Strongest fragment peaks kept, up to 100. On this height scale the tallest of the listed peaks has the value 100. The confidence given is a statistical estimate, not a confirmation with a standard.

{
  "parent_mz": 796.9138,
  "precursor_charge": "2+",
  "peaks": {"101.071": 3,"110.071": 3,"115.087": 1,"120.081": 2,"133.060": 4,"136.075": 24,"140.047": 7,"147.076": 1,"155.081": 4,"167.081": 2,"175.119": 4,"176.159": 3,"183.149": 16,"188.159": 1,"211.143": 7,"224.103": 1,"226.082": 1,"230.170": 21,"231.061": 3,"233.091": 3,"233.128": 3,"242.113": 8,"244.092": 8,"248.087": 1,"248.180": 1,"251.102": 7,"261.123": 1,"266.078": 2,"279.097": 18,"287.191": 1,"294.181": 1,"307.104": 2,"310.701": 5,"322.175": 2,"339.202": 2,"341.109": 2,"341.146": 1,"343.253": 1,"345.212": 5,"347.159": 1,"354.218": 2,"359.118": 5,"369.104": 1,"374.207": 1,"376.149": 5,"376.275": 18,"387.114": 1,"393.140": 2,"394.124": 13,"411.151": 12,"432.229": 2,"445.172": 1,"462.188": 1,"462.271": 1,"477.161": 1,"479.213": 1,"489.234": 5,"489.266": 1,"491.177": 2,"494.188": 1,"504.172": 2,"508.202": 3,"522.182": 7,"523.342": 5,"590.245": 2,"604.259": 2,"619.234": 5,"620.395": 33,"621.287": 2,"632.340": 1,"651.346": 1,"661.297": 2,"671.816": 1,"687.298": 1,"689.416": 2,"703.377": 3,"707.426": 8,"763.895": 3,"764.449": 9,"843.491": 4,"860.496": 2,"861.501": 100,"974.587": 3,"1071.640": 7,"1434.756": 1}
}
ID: YDDQPIPGSPFK(tmt)
Assignment confidence: 99%
Chemical formula: C71[13C]4H110N15[15N]O22
Precursor mass error: +2.8 ppm
Share of listed intensity explained: 74%
Backbone bonds with an ion: 10 of 11
Source protein: Calponin-homology (CH) domain-containing protein (NEMVEDRAFT_v1g239614, A7RNL3)
Residues whose order the peaks leave open: Y1-D2
Matched peaks: 101.071: immonium Q | 120.081: immonium F | 136.075: immonium Y | 155.081: internal PG | 183.149: internal PI-CO | 211.143: internal PI | 224.103: internal PGS-H2O | 230.170: intact tag | 231.061: internal DD | 242.113: internal PGS | 244.092: internal DQ | 251.102: a2 | 279.097: b2 | 339.202: internal QPI | 341.146: internal DQP | 359.118: internal DDQ | 376.275: y1 | 394.124: b3 | 494.188: a4 | 504.172: b4-H2O | 522.182: b4 | 523.342: y2 | 619.234: b5 | 620.395: y3 | 689.416: y4-H2O | 707.426: y4 | 764.449: y5 | 843.491: y6-H2O | 861.501: y6 | 974.587: y7 | 1071.640: y8

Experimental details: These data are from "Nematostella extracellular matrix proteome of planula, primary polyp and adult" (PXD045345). Species sampled: Nematostella vectensis. Experimental condition: material: decellularized mesoglea (extracellular matrix). The proteins underwent trypsin digestion. Mass spectrometer used: Q Exactive.